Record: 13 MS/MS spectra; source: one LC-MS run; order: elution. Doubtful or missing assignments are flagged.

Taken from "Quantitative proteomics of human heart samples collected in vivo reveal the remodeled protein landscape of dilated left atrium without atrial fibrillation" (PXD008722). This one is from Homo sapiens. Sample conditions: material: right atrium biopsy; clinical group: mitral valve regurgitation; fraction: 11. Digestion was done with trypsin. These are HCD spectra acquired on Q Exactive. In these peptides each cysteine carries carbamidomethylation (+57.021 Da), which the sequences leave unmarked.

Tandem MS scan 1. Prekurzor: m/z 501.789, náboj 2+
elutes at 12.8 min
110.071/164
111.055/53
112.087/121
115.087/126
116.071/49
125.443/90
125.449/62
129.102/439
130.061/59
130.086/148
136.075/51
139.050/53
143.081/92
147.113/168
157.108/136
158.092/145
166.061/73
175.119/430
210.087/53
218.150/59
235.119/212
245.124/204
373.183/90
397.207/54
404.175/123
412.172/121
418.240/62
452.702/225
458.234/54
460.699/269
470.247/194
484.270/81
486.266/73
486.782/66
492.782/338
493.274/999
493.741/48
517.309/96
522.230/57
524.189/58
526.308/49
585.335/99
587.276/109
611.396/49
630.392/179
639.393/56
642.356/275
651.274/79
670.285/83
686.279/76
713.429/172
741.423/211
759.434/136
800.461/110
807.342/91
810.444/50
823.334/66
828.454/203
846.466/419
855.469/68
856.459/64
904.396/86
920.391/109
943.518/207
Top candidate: RSEIVGVSR
Assignment confidence: 99%
Matched intensity: 50%
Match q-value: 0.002
Taxon: Homo sapiens
Order taken from the database: none
Ion assignments:
- 175.12: y1+
- 418.24: y4+
- 517.31: y5+
- 630.39: y6+
- 759.43: y7+
- 846.47: y8+
- 373.18: b3+
- 486.27: b4+
- 585.34: b5+
- 642.36: b6+
- 741.42: b7+
- 828.45: b8+
- 157.11: y1-H2O+
- 158.09: y1-NH3+
- 245.12: y2-NH3+
- 810.44: b8-H2O+
- 713.43: a7+
- 800.46: a8+
- 492.78: precursor-H2O++
- 493.27: precursor-NH3++
- 112.09: R-NH3 immonium

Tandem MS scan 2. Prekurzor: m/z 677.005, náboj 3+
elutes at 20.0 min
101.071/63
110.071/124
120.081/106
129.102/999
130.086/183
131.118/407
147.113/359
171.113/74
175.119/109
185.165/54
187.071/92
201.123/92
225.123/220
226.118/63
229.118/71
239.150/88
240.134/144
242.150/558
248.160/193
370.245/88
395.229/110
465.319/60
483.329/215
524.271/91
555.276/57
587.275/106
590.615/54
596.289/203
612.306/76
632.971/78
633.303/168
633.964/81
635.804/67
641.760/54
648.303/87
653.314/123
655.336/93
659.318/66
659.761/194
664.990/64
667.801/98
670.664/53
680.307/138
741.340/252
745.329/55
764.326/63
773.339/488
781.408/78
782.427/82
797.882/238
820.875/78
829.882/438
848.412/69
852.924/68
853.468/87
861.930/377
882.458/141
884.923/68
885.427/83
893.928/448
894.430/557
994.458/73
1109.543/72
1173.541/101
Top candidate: LQKLGEGEGSM[Oxidation]TKEEFTK selected as M+1
Assignment confidence: 99%
Matched intensity: 74%
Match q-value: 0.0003
Taxon: Homo sapiens
Order taken from the database: L1-Q2, G5-E6, G7-E8, G9-M11
Ion assignments:
- 147.11: y1+
- 248.16: y2+
- 395.23: y3+
- 524.27: y4+
- 653.31: y5+
- 781.41: y6+
- 882.46: y7+
- 1173.54: y10+
- 587.28: y10++
- 680.31: y12++
- 773.34: y14++
- 829.88: y15++
- 893.93: y16++
- 596.29: y16+++
- 242.15: b2+
- 370.25: b3+
- 483.33: b4+
- 129.10: y1-H2O+
- 130.09: y1-NH3+
- 1109.54: y10-CH4SO+
- 555.28: y10-CH4SO++
- 741.34: y14-CH4SO++
- 797.88: y15-CH4SO++
- 820.88: y15-H2O++
- 861.93: y16-CH4SO++
- 884.92: y16-H2O++
- 225.12: b2-NH3+
- 465.32: b4-H2O+
- 655.34: precursor-CH4SO+++
- 670.66: precursor-H2O+++
- 171.11: internal LG
- 187.07: internal GE
- 101.07: Q immonium
- 120.08: F immonium
- 885.43: y16-H2O++ 13C
- 894.43: y16++ 13C

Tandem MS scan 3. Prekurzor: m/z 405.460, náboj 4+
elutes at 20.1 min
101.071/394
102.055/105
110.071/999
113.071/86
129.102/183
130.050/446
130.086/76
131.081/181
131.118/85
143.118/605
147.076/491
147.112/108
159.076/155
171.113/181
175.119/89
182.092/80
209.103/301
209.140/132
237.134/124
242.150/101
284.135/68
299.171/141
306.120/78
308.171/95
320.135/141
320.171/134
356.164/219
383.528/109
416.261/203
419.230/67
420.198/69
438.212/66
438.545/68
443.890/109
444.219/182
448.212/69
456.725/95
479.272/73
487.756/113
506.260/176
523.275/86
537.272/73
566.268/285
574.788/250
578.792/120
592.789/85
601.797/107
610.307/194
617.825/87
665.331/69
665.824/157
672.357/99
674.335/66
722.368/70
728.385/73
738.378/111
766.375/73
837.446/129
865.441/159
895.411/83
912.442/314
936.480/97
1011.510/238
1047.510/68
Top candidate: TGLQAHVW[Trp->Kynurenin]RPGAGHQ
Assignment confidence: 90%
Matched intensity: 65%
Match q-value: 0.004
Taxon: Homo sapiens
Order taken from the database: T1-G2, P10-G13
Ion assignments:
- 147.08: y1+
- 284.14: y2+
- 566.27: y6+
- 722.37: y7+
- 912.44: y8+
- 456.73: y8++
- 1011.51: y9+
- 506.26: y9++
- 574.79: y10++
- 383.53: y10+++
- 610.31: y11++
- 674.34: y12++
- 159.08: b2+
- 130.05: y1-NH3+
- 895.41: y8-NH3+
- 448.21: y8-NH3++
- 601.80: y11-NH3++
- 665.82: y12-NH3++
- 131.08: a2+
- 143.12: internal GL-CO
- 171.11: internal GL
- 209.10: internal AH
- 209.14: internal HV-CO
- 237.13: internal HV
- 242.15: internal LQ
- 299.17: internal GLQ
- 308.17: internal AHV
- 420.20: internal PGAGH
- 101.07: Q immonium
- 110.07: H immonium

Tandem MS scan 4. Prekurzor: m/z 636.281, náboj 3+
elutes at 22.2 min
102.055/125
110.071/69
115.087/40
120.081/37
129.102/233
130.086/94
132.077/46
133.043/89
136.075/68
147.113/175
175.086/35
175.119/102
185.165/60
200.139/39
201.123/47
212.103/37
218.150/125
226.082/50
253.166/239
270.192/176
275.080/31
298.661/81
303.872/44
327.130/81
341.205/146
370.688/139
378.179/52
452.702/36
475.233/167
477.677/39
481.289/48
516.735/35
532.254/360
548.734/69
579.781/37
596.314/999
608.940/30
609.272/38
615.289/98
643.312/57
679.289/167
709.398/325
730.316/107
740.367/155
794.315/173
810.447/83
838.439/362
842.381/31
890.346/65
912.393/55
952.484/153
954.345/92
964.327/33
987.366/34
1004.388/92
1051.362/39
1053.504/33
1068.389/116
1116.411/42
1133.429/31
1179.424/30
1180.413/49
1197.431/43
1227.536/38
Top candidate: LRPNDIENCDM[Oxidation]GPCAK selected as M+1
Assignment confidence: 99%
Matched intensity: 79%
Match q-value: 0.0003
Taxon: Homo sapiens
Order taken from the database: L1-R2, P3-N4
Ion assignments:
- 147.11: y1+
- 218.15: y2+
- 378.18: y3+
- 475.23: y4+
- 532.25: y5+
- 679.29: y6+
- 794.32: y7+
- 954.35: y8+
- 477.68: y8++
- 1068.39: y9+
- 1197.43: y10+
- 270.19: b2+
- 481.29: b4+
- 596.31: b5+
- 298.66: b5++
- 709.40: b6+
- 838.44: b7+
- 952.48: b8+
- 1227.54: b10+
- 129.10: y1-H2O+
- 130.09: y1-NH3+
- 200.14: y2-H2O+
- 201.12: y2-NH3+
- 615.29: y6-CH4SO+
- 730.32: y7-CH4SO+
- 890.35: y8-CH4SO+
- 1004.39: y9-CH4SO+
- 1051.36: y9-NH3+
- 1133.43: y10-CH4SO+
- 1179.42: y10-H2O+
- 1180.41: y10-NH3+
- 253.17: b2-NH3+
- 175.12: b3-H2O++
- 810.45: a7+
- 212.10: internal PN
- 275.08: internal NC
- 327.13: internal PND
- 102.06: E immonium
- 133.04: C(cam) immonium

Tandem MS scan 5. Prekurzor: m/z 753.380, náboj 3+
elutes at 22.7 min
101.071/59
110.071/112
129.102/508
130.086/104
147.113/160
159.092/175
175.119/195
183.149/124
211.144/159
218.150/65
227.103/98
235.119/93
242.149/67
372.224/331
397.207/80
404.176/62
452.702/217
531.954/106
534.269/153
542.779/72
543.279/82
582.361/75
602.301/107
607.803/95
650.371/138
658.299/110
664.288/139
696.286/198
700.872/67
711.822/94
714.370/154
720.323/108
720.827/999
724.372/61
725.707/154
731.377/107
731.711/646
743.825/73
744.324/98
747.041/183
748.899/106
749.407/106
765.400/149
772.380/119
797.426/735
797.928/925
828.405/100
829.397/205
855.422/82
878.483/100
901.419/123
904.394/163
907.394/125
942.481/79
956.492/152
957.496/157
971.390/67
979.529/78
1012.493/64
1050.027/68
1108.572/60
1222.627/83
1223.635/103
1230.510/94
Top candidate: ASWTRPEKQETLDGHM[Oxidation]VVR selected as M+2
Assignment confidence: 90%
Matched intensity: 31%
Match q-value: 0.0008
Taxon: Homo sapiens
Order taken from the database: A1-R5, P6-E7, E10-T11, G14-V18
Ion assignments:
- 175.12: y1+
- 714.37: y6+
- 829.40: y7+
- 942.48: y8+
- 602.30: b5+
- 828.41: b7+
- 956.49: b8+
- 542.78: b9++
- 650.37: y6-CH4SO+
- 765.40: y7-CH4SO+
- 878.48: y8-CH4SO+
- 979.53: y9-CH4SO+
- 1108.57: y10-CH4SO+
- 534.27: b9-NH3++
- 731.38: precursor-CH4SO+++
- 747.04: precursor-NH3+++
- 101.07: Q immonium
- 110.07: H immonium
- 159.09: W immonium
- 543.28: b9++ 13C
- 731.71: precursor-CH4SO+++ 13C
- 957.50: b8+ 13C

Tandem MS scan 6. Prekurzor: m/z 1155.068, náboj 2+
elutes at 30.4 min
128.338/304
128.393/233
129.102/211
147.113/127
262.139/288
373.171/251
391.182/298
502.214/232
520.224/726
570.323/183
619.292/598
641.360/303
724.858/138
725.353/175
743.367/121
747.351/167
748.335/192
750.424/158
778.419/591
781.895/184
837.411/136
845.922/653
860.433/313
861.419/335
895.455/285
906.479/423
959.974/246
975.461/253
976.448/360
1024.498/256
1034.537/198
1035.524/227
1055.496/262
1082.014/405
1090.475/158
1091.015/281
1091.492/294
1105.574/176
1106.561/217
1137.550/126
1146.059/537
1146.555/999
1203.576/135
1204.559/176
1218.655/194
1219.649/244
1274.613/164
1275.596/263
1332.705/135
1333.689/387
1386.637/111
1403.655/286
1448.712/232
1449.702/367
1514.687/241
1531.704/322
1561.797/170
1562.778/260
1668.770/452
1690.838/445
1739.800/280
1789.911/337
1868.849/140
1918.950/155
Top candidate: KALQEAHQQALDDLQ[Deamidated]VEEDK
Assignment confidence: 45%
Other candidates: KALQEAHQQ[Deamidated]ALDDLQVEEDK 25%
The doubt is over which residue is modified.
Ion assignments for the first candidate:
- 147.11: y1+
- 262.14: y2+
- 391.18: y3+
- 520.22: y4+
- 619.29: y5+
- 748.34: y6+
- 861.42: y7+
- 976.45: y8+
- 1204.56: y10+
- 1275.60: y11+
- 1403.66: y12+
- 1531.70: y13+
- 1668.77: y14+
- 1739.80: y15+
- 1868.85: y16+
- 1055.50: y18++
- 1091.02: y19++
- 570.32: b5+
- 641.36: b6+
- 778.42: b7+
- 906.48: b8+
- 1034.54: b9+
- 1105.57: b10+
- 1218.66: b11+
- 1333.69: b12+
- 1448.71: b13+
- 724.86: b13++
- 1561.80: b14+
- 1690.84: b15+
- 845.92: b15++
- 1789.91: b16+
- 895.46: b16++
- 1918.95: b17+
- 959.97: b17++
- 1024.50: b18++
- 1082.01: b19++
- 129.10: y1-H2O+
- 373.17: y3-H2O+
- 502.21: y4-H2O+
- 1386.64: y12-NH3+
- 1514.69: y13-NH3+
- 837.41: b15-NH3++
- 750.42: a7+
- 1146.06: precursor-H2O++
- 1146.56: precursor-NH3++
- 725.35: b13++ 13C
- 1219.65: b11+ 13C

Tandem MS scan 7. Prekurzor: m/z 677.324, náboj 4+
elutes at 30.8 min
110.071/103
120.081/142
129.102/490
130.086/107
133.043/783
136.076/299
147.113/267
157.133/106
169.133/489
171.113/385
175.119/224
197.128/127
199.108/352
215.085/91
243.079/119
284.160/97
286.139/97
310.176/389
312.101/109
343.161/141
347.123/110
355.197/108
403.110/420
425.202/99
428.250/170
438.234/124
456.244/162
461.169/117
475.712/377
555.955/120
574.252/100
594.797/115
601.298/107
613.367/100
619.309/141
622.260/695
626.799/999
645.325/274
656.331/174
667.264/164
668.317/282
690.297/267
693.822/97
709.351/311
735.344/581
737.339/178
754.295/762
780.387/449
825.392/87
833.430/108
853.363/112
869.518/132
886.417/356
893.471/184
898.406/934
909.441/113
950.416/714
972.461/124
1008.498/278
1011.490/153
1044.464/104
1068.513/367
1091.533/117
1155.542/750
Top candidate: FSPAEVEQMFALTPM[Oxidation]DLAGNIDYK selected as M+3
Assignment confidence: 85%
Matched intensity: 34%
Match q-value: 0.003
Taxon: Homo sapiens
Order taken from the database: F1-E7, Q8-T13, G19-I21
Ion assignments:
- 147.11: y1+
- 310.18: y2+
- 425.20: y3+
- 709.35: y6+
- 780.39: y7+
- 893.47: y8+
- 1008.50: y9+
- 1155.54: y10+
- 626.80: y11++
- 972.46: y17++
- 129.10: y1-H2O+
- 130.09: y1-NH3+
- 438.23: y8-H2O++
- 1091.53: y10-CH4SO+
- 594.80: y11-CH4SO++
- 668.32: y12-H2O++
- 343.16: internal NID
- 461.17: internal TPM[Oxidation]D
- 120.08: F immonium
- 136.08: Y immonium

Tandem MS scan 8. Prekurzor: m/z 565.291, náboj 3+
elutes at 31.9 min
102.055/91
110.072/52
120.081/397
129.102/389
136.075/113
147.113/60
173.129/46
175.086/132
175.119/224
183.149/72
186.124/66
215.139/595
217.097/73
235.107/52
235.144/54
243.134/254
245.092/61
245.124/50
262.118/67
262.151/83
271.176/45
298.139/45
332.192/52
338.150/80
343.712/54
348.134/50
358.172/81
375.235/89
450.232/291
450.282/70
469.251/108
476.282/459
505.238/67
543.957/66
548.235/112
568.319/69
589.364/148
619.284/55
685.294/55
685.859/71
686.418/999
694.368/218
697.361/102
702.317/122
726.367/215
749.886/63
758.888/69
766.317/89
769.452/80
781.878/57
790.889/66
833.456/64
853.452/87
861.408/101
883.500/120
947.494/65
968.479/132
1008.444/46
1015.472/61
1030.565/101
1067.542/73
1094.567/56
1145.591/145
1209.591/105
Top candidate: LQ[Deamidated]GGKDFNM[Oxidation]PLTISR
Assignment confidence: 99%
Matched intensity: 63%
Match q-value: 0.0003
Taxon: Homo sapiens
Order taken from the database: G3-K5
Ion assignments:
- 175.12: y1+
- 262.15: y2+
- 375.24: y3+
- 476.28: y4+
- 589.36: y5+
- 686.42: y6+
- 343.71: y6++
- 833.46: y7+
- 947.49: y8+
- 1094.57: y9+
- 1209.59: y10+
- 726.37: y13++
- 790.89: y14++
- 243.13: b2+
- 861.41: b8+
- 1008.44: b9+
- 245.12: y2-NH3+
- 769.45: y7-CH4SO+
- 883.50: y8-CH4SO+
- 1030.57: y9-CH4SO+
- 1145.59: y10-CH4SO+
- 694.37: y13-CH4SO++
- 758.89: y14-CH4SO++
- 781.88: y14-H2O++
- 215.14: a2+
- 543.96: precursor-CH4SO+++
- 186.12: internal GK
- 262.12: internal FN
- 358.17: internal GGKD
- 505.24: internal KDFN
- 120.08: F immonium

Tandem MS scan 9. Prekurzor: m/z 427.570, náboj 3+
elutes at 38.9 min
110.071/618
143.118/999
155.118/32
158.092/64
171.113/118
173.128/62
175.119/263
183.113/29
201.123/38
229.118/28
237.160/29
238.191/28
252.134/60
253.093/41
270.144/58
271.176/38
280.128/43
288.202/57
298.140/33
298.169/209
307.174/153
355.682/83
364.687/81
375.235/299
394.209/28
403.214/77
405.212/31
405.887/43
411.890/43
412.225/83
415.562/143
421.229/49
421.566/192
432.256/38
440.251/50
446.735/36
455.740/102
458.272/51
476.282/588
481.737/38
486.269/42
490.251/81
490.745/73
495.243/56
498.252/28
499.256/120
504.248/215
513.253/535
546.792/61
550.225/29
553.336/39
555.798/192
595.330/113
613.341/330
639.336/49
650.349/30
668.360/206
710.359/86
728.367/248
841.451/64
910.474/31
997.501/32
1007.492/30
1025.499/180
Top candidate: GLLSS[Dehydrated]LDHTSIR
Assignment confidence: 85%
Matched intensity: 80%
Taxon: Homo sapiens
Order taken from the database: G1-L2
Ion assignments:
- 175.12: y1+
- 288.20: y2+
- 375.24: y3+
- 476.28: y4+
- 613.34: y5+
- 307.17: y5++
- 728.37: y6+
- 364.69: y6++
- 841.45: y7+
- 421.23: y7++
- 910.47: y8+
- 455.74: y8++
- 997.50: y9+
- 499.26: y9++
- 555.80: y10++
- 171.11: b2+
- 440.25: b5+
- 553.34: b6+
- 668.36: b7+
- 403.21: b8++
- 158.09: y1-NH3+
- 271.18: y2-NH3+
- 458.27: y4-H2O+
- 595.33: y5-H2O+
- 298.17: y5-H2O++
- 710.36: y6-H2O+
- 355.68: y6-H2O++
- 412.23: y7-H2O++
- 446.74: y8-H2O++
- 490.25: y9-H2O++
- 490.75: y9-NH3++
- 546.79: y10-H2O++
- 650.35: b7-H2O+
- 394.21: b8-H2O++
- 143.12: a2+
- 421.57: precursor-H2O+++
- 155.12: internal S[Dehydrated]L-CO
- 173.13: internal LS-CO
- 183.11: internal S[Dehydrated]L
- 201.12: internal LS
- 229.12: internal LD
- 252.13: internal LSS[Dehydrated]-H2O
- 253.09: internal DH
- 270.14: internal LSS[Dehydrated]
- 280.13: internal S[Dehydrated]LD-H2O
- 298.14: internal S[Dehydrated]LD
- 110.07: H immonium

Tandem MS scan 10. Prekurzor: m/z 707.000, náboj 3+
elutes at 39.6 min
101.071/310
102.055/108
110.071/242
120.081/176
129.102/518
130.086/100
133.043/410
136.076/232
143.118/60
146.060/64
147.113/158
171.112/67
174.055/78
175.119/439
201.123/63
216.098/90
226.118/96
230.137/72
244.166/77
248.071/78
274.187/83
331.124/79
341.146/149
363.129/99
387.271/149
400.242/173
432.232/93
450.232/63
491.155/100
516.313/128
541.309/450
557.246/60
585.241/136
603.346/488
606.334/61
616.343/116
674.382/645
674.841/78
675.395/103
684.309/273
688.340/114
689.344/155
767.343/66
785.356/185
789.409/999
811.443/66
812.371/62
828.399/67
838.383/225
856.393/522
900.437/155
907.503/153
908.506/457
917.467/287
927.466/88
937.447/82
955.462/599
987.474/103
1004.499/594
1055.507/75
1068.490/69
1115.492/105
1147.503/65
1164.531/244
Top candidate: AW[Trp->Kynurenin]DAHVTAVCSQDASELVR
Assignment confidence: 85%
Matched intensity: 68%
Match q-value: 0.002
Taxon: Homo sapiens
Order taken from the database: A1-H5
Ion assignments:
- 175.12: y1+
- 274.19: y2+
- 387.27: y3+
- 516.31: y4+
- 603.35: y5+
- 674.38: y6+
- 789.41: y7+
- 917.47: y8+
- 1004.50: y9+
- 1164.53: y10+
- 585.24: b5+
- 684.31: b6+
- 785.36: b7+
- 856.39: b8+
- 955.46: b9+
- 1115.49: b10+
- 900.44: y8-NH3+
- 450.23: y8-H2O++
- 987.47: y9-NH3+
- 1147.50: y10-NH3+
- 767.34: b7-H2O+
- 838.38: b8-H2O+
- 937.45: b9-H2O+
- 557.25: a5+
- 828.40: a8+
- 927.47: a9+
- 143.12: internal AV-CO
- 171.11: internal AV
- 201.12: internal VT
- 216.10: internal SQ
- 248.07: internal CS
- 331.12: internal SQD
- 491.16: internal CSQD
- 101.07: Q immonium
- 102.06: E immonium
- 110.07: H immonium
- 133.04: C(cam) immonium

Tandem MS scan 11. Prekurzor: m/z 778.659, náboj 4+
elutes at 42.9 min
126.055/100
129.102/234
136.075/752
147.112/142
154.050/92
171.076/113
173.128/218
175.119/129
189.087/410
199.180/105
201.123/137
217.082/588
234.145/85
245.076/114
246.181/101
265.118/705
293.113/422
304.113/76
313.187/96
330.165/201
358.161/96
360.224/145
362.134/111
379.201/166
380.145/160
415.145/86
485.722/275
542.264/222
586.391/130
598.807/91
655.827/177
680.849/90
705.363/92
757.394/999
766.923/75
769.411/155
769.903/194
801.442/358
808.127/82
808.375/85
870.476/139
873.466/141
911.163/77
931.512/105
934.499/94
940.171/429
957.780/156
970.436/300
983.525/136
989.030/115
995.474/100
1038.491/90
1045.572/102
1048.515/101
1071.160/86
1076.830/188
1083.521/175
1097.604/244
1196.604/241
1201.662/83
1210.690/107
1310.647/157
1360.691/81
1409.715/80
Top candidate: CIEPELNNLIALGDKIDSFNSLYMLVK selected as M+2
Assignment confidence: 60%
Ion assignments:
- 147.11: y1+
- 246.18: y2+
- 970.44: b8+
- 1083.52: b9+
- 1196.60: b10+
- 1310.65: b23++
- 129.10: y1-H2O+
- 1409.72: y25-H2O++
- 136.08: Y immonium

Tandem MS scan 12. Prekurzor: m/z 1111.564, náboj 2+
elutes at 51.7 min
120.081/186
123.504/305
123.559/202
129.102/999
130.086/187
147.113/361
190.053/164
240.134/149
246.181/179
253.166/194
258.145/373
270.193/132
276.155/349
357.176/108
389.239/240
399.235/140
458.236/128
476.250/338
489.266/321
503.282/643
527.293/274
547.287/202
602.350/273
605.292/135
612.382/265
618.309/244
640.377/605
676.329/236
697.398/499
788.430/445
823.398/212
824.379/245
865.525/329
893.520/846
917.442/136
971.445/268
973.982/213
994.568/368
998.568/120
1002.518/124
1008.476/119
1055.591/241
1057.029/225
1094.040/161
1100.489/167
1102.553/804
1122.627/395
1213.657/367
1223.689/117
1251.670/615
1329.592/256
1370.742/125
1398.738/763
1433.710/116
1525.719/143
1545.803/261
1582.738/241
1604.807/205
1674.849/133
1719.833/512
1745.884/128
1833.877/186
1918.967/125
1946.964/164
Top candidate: AFKEAEFGQGTGPIWLNEVK selected as M+1
Assignment confidence: 90%
Matched intensity: 39%
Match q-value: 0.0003
Taxon: Homo sapiens
Order taken from the database: A1-E4, G8-Q9, G10-T11, P13-I14, N17-E18
Ion assignments:
- 147.11: y1+
- 246.18: y2+
- 489.27: y4+
- 602.35: y5+
- 788.43: y6+
- 998.57: y8+
- 1055.59: y9+
- 1213.66: y11+
- 1398.74: y13+
- 1545.80: y14+
- 1674.85: y15+
- 1745.88: y16+
- 476.25: b4+
- 547.29: b5+
- 676.33: b6+
- 823.40: b7+
- 1008.48: b9+
- 1433.71: b14+
- 129.10: y1-H2O+
- 130.09: y1-NH3+
- 458.24: b4-H2O+
- 1102.55: precursor-NH3++
- 357.18: internal LNE
- 120.08: F immonium

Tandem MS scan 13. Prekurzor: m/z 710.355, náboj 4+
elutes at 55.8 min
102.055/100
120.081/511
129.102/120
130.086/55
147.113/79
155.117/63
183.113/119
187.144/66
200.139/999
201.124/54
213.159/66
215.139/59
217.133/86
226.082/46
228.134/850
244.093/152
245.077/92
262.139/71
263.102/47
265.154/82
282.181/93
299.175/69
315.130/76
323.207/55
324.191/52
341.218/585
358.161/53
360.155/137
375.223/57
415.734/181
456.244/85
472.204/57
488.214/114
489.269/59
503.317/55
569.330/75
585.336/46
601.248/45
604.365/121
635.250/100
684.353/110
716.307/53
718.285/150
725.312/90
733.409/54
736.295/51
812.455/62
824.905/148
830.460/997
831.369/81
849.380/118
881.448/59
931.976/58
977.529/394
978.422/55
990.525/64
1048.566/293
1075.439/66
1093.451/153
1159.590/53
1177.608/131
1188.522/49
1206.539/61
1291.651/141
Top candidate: NLIPFDQM[Oxidation]TIEDLNEAFPETKLDK selected as M+1
Assignment confidence: 98%
Matched intensity: 82%
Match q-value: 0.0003
Taxon: Homo sapiens
Order taken from the database: N1-L2, P4-F5, D6-M8, E11-L13
Ion assignments:
- 147.11: y1+
- 262.14: y2+
- 375.22: y3+
- 503.32: y4+
- 604.37: y5+
- 733.41: y6+
- 830.46: y7+
- 415.73: y7++
- 977.53: y8+
- 489.27: y8++
- 1048.57: y9+
- 1177.61: y10+
- 1291.65: y11+
- 824.91: y14++
- 881.45: y15++
- 931.98: y16++
- 228.13: b2+
- 341.22: b3+
- 585.34: b5+
- 129.10: y1-H2O+
- 130.09: y1-NH3+
- 812.46: y7-H2O+
- 1159.59: y10-H2O+
- 323.21: b3-H2O+
- 324.19: b3-NH3+
- 200.14: a2+
- 187.14: internal TI-CO
- 215.14: internal TI
- 244.09: internal DQ
- 245.08: internal ED
- 263.10: internal FD
- 315.13: internal NEA
- 358.16: internal IED
- 360.16: internal PFD
- 456.24: internal PETK
- 472.20: internal EDLN
- 488.21: internal PFDQ
- 569.33: internal PETKL
- 635.25: internal PFDQM[Oxidation]
- 684.35: internal PETKLD
- 736.30: internal PFDQM[Oxidation]T
- 102.06: E immonium
- 120.08: F immonium